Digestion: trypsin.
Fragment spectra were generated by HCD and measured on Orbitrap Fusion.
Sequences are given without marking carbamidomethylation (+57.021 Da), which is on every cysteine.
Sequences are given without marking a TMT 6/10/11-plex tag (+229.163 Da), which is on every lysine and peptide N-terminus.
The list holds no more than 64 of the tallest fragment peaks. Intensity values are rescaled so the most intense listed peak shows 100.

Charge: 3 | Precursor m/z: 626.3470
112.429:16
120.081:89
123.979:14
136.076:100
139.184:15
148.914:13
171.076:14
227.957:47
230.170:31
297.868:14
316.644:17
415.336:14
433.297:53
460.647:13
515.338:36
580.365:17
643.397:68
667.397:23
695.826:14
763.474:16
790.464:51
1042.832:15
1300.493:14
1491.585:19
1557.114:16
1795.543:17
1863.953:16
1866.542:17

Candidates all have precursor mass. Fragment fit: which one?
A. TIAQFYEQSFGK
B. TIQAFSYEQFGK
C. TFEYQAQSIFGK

A
The counts of b and y ions that match are 6 for A, 4 for B and 2 for C.

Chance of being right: 99%
Fragment ions: 120.081 F immonium; 136.076 Y immonium; 230.170 tag ion; 433.297 y2; 515.338 b3; 580.365 y3; 643.397 b4; 667.397 y4; 790.464 b5